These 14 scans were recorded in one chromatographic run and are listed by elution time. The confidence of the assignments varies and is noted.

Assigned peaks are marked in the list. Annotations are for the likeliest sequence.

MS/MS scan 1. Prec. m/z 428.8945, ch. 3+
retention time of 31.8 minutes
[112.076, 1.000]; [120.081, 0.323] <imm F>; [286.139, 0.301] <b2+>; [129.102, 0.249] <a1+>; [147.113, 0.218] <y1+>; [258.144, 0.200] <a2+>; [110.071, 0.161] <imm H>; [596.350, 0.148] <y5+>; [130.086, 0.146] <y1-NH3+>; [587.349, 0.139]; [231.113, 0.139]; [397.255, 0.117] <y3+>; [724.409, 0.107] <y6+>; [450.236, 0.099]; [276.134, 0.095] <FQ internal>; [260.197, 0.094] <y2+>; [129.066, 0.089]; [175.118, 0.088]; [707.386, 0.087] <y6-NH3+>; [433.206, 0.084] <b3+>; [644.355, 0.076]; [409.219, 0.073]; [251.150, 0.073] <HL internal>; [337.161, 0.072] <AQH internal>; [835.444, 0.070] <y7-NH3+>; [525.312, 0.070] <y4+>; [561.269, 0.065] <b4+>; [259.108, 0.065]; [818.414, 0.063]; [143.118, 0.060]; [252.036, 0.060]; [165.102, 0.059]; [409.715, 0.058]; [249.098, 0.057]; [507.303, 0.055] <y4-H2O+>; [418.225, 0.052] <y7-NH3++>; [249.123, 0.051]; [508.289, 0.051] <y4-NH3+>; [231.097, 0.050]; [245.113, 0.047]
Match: K[Formyl]EFQQAQHLK (85%)
Formula: C57H89N17O17
Precursor mass error: -0.4 ppm
Share of listed intensity explained: 56%
Cleavages seen: 8 of 9

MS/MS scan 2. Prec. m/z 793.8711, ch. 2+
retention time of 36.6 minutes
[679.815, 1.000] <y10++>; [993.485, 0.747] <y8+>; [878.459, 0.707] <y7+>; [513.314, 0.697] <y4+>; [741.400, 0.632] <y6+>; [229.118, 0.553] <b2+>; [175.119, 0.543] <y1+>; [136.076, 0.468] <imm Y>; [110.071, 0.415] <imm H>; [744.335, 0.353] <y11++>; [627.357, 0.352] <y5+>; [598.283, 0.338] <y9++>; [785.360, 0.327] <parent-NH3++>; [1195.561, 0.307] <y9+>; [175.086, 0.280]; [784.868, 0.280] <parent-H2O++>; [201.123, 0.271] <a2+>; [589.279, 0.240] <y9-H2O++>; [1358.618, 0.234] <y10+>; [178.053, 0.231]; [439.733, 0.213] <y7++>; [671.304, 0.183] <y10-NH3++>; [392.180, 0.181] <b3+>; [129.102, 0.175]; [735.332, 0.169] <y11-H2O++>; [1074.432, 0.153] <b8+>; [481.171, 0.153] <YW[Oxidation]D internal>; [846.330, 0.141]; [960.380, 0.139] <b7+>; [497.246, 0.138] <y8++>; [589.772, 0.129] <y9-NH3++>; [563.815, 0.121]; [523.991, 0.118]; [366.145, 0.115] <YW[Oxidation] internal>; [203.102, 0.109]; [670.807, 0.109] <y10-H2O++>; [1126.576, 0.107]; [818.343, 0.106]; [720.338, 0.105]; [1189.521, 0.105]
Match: VEYW[Oxidation]DHNNPQIR (90%)
Formula: C70H99N21O22
Precursor mass error: +0.2 ppm
Share of listed intensity explained: 86%
Cleavages seen: 9 of 11
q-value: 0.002

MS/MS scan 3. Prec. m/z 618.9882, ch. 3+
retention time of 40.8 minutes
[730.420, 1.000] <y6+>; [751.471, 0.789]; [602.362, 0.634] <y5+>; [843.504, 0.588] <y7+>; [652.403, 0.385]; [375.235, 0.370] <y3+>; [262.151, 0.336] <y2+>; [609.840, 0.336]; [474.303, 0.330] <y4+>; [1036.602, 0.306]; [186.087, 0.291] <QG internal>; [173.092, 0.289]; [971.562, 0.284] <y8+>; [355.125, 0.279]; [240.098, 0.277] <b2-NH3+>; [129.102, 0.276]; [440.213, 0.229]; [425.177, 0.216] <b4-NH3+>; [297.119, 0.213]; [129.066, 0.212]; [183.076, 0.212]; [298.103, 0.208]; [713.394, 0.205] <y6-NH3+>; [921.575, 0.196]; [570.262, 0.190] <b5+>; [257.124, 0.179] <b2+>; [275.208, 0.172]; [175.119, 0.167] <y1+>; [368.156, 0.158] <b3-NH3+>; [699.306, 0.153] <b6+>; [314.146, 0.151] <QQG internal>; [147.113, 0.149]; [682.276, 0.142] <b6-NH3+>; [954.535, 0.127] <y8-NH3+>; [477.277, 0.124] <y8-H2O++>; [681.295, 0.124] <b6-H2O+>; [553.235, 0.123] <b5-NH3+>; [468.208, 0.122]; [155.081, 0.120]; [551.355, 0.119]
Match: QQQGQQ[Deamidated]GQQLQQVISR (50%) / QQQGQQGQQLQQVISR with an M+1 precursor (35%) / QQQGQ[Deamidated]QGQQLQQVISR (5%)

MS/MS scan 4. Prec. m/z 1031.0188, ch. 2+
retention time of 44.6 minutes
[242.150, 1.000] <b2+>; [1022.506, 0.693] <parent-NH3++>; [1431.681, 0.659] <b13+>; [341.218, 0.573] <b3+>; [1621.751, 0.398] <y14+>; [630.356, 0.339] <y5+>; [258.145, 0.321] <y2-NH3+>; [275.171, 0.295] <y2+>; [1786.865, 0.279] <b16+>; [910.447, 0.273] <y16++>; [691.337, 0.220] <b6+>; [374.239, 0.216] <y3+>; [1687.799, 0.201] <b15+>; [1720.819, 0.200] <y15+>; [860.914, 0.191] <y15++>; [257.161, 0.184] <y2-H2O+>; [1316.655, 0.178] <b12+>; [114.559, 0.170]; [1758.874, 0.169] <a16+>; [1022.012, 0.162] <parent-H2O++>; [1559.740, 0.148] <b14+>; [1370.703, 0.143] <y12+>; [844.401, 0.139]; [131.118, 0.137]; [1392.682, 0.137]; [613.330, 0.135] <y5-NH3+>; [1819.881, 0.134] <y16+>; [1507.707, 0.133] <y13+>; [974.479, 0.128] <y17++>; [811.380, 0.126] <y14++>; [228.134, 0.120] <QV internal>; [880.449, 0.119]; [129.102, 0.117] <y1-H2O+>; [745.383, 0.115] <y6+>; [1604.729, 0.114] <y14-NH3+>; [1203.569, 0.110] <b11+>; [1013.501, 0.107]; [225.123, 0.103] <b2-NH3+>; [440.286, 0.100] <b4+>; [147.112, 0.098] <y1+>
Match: IQVVNDNGQNVLDQQVQK and a sodium ion in place of a proton (+21.982 Da), position not fixed by the fragments (90%)

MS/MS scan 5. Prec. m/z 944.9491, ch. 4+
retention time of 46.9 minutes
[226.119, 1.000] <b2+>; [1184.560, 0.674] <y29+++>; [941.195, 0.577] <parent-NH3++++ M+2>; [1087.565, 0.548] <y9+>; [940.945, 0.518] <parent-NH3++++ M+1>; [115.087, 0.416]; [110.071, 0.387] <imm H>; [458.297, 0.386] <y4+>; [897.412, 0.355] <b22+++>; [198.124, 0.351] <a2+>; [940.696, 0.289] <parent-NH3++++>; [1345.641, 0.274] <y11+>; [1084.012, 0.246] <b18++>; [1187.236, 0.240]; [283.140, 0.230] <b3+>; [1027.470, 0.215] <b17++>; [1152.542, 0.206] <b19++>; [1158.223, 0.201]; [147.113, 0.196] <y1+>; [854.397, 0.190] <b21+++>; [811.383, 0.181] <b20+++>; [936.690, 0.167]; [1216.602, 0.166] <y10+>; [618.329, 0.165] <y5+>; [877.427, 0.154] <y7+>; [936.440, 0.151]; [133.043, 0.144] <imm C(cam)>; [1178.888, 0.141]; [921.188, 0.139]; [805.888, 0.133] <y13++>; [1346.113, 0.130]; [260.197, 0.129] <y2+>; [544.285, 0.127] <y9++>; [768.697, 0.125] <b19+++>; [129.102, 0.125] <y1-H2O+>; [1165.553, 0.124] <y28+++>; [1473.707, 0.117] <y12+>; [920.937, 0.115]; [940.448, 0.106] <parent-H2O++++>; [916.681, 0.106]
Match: PQGPQQRPPLLQQC[Carbamidomethyl]C[Carbamidomethyl]NELHQEEPLC[Carbamidomethyl]VC[Carbamidomethyl]PTLK + a sodium ion in place of a proton (+21.982 Da) (site open) (40%)

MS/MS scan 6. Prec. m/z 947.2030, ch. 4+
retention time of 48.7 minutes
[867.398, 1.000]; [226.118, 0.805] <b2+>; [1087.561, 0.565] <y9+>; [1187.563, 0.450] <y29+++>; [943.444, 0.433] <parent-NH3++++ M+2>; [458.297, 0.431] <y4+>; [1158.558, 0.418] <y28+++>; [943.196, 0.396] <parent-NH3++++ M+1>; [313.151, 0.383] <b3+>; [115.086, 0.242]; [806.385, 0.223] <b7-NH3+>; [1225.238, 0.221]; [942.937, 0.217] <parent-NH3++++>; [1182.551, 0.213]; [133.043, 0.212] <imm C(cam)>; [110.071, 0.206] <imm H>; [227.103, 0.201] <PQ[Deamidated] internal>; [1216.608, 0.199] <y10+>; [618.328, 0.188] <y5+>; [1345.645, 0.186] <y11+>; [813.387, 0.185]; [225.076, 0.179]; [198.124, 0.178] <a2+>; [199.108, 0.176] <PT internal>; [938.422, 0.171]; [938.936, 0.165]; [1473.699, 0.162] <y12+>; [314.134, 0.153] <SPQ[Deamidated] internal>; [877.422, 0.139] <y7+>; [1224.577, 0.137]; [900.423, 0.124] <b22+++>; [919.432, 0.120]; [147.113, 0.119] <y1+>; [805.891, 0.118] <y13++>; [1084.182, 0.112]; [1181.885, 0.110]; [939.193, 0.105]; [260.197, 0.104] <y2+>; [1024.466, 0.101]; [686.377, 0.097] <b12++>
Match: PQSPQ[Deamidated]QRPPLLQQC[Carbamidomethyl]C[Carbamidomethyl]NELHQEEPLC[Carbamidomethyl]VC[Carbamidomethyl]PTLK (25%) / PQSPQQ[Deamidated]RPPLLQQC[Carbamidomethyl]C[Carbamidomethyl]NELHQEEPLC[Carbamidomethyl]VC[Carbamidomethyl]PTLK (20%) / PQSPQQRPPLLQ[Deamidated]QC[Carbamidomethyl]C[Carbamidomethyl]NELHQEEPLC[Carbamidomethyl]VC[Carbamidomethyl]PTLK (15%) / PQ[Deamidated]SPQQRPPLLQQC[Carbamidomethyl]C[Carbamidomethyl]NELHQEEPLC[Carbamidomethyl]VC[Carbamidomethyl]PTLK (10%)
Localization is not certain.

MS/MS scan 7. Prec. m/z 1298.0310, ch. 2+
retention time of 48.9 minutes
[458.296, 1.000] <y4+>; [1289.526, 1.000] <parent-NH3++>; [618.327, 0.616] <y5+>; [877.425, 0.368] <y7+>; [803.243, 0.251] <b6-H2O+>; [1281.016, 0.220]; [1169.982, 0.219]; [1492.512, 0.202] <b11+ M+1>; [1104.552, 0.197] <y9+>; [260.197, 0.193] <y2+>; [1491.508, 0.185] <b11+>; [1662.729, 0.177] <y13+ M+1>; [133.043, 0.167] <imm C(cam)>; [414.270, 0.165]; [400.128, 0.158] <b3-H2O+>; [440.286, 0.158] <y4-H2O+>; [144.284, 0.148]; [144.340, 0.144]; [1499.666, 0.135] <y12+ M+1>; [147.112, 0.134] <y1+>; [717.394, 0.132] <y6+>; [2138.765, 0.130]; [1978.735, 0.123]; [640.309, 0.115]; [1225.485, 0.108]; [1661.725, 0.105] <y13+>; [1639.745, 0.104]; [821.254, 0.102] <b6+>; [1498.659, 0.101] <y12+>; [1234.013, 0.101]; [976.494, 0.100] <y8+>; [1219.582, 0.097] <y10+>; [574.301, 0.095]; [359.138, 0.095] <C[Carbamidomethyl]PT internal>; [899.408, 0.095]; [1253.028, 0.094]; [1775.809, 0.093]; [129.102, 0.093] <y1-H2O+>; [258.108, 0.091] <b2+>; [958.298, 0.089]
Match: EQC[Carbamidomethyl]C[Carbamidomethyl]NELYQEDQVC[Carbamidomethyl]VC[Carbamidomethyl]PTLK + a sodium ion in place of a proton (+21.982 Da) (site open) (90%)

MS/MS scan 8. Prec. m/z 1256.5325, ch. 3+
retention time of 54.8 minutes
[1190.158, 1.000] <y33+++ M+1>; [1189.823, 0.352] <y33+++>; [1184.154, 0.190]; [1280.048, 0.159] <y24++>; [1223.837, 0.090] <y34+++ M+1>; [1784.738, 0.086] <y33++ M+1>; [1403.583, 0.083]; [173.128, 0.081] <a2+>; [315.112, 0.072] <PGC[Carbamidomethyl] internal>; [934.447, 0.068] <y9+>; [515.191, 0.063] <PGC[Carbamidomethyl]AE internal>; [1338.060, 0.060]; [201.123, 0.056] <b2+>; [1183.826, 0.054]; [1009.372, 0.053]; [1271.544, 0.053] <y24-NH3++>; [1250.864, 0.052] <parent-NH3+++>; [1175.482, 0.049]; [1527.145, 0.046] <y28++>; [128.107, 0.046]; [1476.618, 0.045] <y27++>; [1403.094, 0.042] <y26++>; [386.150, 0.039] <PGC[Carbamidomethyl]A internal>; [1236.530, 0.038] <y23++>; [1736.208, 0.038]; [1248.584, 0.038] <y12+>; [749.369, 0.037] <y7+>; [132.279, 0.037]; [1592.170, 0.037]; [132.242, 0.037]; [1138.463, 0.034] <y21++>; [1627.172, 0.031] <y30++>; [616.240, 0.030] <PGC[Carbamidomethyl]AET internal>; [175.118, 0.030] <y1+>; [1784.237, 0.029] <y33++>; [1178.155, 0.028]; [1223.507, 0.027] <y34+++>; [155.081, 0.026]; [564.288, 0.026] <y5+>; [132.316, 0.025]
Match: VTPGC[Carbamidomethyl]AETFMDSPVFGQGQSQEQGQEGQGQGQGFR, carrying a potassium ion in place of a proton (+37.956 Da) at an undetermined site (40%)

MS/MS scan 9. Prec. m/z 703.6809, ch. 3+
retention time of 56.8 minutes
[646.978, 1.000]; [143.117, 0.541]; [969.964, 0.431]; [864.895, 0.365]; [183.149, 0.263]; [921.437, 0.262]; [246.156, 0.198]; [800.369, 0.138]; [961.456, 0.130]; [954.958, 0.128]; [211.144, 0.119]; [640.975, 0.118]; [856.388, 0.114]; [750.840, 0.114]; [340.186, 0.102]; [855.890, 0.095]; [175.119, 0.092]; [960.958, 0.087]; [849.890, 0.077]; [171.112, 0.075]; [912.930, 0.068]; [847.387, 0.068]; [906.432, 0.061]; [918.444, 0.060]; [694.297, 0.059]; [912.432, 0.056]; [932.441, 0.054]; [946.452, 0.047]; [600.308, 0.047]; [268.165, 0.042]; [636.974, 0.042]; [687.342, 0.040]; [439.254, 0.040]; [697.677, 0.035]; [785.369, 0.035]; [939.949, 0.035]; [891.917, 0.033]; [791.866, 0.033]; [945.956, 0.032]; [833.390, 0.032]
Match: unassigned

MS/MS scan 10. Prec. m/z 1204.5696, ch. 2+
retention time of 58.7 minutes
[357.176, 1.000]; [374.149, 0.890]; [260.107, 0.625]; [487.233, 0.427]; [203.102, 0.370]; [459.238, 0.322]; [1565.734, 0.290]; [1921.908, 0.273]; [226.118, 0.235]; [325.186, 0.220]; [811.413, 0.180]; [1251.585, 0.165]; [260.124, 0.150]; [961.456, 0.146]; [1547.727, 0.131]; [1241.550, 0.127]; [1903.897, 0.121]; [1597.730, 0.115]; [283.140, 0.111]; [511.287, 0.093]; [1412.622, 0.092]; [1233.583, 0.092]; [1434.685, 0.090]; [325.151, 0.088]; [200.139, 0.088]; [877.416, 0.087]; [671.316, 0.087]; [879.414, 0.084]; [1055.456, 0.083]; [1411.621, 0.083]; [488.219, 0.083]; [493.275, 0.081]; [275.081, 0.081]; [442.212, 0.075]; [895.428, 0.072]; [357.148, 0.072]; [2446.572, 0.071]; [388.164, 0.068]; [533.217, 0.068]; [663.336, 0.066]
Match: unidentified

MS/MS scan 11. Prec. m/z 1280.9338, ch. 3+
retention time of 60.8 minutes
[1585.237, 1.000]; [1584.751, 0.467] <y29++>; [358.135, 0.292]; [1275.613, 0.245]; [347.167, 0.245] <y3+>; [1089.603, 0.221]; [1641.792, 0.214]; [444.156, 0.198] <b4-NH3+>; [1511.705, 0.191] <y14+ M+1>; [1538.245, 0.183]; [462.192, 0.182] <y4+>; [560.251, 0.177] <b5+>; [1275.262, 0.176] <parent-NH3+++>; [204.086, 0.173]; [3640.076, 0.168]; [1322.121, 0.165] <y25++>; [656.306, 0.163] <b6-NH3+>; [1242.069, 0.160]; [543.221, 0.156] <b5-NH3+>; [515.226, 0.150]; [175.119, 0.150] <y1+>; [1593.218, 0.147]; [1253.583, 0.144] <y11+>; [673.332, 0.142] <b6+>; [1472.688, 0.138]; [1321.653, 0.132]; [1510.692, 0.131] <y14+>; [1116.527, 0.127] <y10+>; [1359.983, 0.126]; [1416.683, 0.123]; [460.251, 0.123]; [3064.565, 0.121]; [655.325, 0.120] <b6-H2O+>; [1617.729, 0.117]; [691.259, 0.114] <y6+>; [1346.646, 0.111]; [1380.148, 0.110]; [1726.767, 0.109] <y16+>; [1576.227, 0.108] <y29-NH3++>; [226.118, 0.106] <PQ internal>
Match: QNAM[Oxidation]VLPQWNANAN[Deamidated]AVLYVTDGEAHVQVVNDN[Deamidated]GDR (40%) / QNAM[Oxidation]VLPQWNAN[Deamidated]ANAVLYVTDGEAHVQVVNDN[Deamidated]GDR (35%) / QNAM[Oxidation]VLPQWN[Deamidated]ANANAVLYVTDGEAHVQVVNDN[Deamidated]GDR (5%)
Localization is not certain.

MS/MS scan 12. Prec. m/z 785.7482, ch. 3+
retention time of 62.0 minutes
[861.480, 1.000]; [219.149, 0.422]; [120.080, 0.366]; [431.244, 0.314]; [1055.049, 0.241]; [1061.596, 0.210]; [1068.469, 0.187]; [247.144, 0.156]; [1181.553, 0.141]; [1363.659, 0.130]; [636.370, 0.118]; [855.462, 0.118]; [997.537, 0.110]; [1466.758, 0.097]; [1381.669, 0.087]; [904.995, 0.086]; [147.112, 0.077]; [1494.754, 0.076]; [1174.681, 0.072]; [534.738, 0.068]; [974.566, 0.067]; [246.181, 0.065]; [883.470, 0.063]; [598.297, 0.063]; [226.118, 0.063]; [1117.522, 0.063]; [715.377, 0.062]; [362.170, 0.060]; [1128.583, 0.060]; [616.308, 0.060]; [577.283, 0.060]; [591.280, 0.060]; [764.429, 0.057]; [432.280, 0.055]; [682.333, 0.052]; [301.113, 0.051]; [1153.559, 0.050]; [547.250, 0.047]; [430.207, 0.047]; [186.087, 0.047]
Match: unidentified

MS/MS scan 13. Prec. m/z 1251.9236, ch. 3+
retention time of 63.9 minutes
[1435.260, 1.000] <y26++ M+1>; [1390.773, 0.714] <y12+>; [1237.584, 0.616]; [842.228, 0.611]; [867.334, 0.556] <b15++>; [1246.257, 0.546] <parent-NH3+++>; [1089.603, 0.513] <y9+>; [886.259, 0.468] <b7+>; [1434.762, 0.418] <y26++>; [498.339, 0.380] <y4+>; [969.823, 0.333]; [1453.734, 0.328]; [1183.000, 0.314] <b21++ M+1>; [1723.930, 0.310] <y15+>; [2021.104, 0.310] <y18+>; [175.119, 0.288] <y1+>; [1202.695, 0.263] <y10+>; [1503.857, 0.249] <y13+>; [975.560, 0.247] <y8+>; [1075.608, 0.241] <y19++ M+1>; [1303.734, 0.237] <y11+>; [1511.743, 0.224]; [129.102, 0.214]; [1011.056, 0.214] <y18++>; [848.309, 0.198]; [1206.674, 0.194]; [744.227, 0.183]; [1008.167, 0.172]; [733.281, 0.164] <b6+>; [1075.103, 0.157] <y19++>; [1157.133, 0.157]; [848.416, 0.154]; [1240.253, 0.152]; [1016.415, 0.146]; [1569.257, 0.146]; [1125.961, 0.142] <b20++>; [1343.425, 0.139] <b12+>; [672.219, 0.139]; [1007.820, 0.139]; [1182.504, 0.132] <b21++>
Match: C[Carbamidomethyl]TENLDDPSSADVYKPSLGYISTLNSYNLPILR, carrying a calcium ion in place of two protons (+37.947 Da) at an undetermined site (40%)

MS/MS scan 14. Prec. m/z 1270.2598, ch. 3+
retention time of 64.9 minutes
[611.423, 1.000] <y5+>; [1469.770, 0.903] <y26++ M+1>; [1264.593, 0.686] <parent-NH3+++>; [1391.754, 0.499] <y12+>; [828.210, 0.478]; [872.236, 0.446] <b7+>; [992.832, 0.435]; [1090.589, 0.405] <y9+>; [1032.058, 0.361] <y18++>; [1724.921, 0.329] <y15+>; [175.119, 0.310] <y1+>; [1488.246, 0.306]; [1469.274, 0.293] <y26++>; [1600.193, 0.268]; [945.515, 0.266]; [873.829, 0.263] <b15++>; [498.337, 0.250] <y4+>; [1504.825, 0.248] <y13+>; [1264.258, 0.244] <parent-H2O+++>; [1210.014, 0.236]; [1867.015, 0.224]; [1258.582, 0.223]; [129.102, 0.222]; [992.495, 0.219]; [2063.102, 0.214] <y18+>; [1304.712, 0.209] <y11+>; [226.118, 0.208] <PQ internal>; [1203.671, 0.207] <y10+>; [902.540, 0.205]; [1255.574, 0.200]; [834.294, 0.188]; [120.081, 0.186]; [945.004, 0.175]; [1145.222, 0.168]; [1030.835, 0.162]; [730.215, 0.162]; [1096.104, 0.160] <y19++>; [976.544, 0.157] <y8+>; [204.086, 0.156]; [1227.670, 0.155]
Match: C[Carbamidomethyl]TDNLDDPSNADVYKPQLGYISTLNSYDLPILR with a calcium ion in place of two protons (+37.947 Da); the site is not settled (40%)

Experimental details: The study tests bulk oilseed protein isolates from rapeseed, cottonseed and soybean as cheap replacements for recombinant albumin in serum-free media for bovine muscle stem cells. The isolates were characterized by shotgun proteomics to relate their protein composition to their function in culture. Conditions of this sample: organism: Brassica napus; material: rapeseed protein isolate; extract: alkaline extraction, acid precipitation, soluble at pH 7.2, ultrafiltration 3 kDa. Proteolysis: trypsin. Instrument: Orbitrap Exploris 480; fragmentation: HCD.